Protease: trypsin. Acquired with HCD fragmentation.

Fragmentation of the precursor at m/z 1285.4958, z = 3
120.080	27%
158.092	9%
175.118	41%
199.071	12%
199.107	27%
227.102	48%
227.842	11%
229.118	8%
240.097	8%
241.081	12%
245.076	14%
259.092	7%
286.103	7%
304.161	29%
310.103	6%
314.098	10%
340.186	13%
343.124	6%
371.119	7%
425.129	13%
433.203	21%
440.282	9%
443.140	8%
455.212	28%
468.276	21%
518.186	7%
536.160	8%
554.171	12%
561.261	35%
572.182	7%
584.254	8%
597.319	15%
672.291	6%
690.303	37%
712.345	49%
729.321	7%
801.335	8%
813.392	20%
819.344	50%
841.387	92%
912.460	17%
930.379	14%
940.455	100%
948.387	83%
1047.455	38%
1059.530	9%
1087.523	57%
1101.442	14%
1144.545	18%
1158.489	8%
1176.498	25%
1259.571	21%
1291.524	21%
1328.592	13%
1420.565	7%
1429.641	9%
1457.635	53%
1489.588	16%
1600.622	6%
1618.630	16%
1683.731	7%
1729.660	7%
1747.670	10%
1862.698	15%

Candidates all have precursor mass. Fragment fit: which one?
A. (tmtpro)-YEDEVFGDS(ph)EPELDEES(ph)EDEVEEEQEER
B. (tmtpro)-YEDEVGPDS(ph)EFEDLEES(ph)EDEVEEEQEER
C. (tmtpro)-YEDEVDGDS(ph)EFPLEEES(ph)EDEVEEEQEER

It is A, (tmtpro)-YEDEVFGDS(ph)EPELDEES(ph)EDEVEEEQEER. Matches (b and y ions) = 19 for A, 16 for B and 16 for C.

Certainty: near certain
Marked peaks: y1 at 175.12, y2 at 304.16, y3 at 433.20, y4 at 561.26, y5 at 690.30, y6 at 819.34, y7 at 948.39, y8 at 1047.46, y9 at 1176.50, y10 at 1291.52, y11 at 1420.57, b1 at 468.28, b2 at 597.32, b3 at 712.35, b4 at 841.39, b5 at 940.46, b6 at 1087.52, b7 at 1144.55, b8 at 1259.57, y1-NH3 at 158.09, y5-H2O at 672.29, y6-H2O at 801.34, y7-H2O at 930.38, y9-H2O at 1158.49, y12-H3PO4 at 1489.59, y13-H3PO4 at 1618.63, y14-H3PO4 at 1747.67, y15-H3PO4 at 1862.70, y18-H3PO4++ at 1101.44, b9-H3PO4 at 1328.59, b10-H3PO4 at 1457.64, b12-H3PO4 at 1683.73, a1 at 440.28, a4 at 813.39, a5 at 912.46, a6 at 1059.53, int(EP-CO) at 199.11, int(EP) at 227.10, int(EV) at 229.12, int(EE-H2O) at 241.08, int(ED) at 245.08, int(EE) at 259.09, int(PEL) at 340.19, int(PELD) at 455.21, int(PELDE) at 584.25, immonium F at 120.08